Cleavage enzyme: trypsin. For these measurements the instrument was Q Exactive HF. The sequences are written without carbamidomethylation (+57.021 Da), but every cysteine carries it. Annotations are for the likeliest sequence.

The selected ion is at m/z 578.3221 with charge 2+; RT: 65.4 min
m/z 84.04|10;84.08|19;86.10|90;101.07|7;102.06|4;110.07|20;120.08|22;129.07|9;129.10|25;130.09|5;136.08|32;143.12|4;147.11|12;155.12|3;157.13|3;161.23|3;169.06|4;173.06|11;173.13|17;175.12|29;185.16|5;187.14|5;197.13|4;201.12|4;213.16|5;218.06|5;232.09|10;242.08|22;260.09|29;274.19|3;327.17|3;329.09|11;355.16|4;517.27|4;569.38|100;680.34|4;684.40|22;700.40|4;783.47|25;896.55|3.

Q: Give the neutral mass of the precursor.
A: The value is 1154.630 Da, the product of (m/z − 1.00728) and 2.

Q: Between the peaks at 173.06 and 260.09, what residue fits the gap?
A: The observed gap, 87.03, agrees with the residue mass of serine (S), 87.03.

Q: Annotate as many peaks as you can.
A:
  569.38 y5
  86.10 immonium L/I
  260.09 b3
  175.12 y1
  783.47 y7
  684.40 y6
  242.08 b3-H2O
  173.13 int(SI-CO)
  173.06 b2
  232.09 a3
  185.16 int(IV-CO)
  213.16 int(IV)
  355.16 b4-H2O
  197.13 int(PV)
  201.12 int(SI)
  896.55 y8
  274.19 y2

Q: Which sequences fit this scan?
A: DGSIVDPVVVR (confidence 0.99)

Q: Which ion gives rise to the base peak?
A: You are looking at y5 at m/z 569.38, which corresponds to the last 5 residues (PVVVR), charge 1+.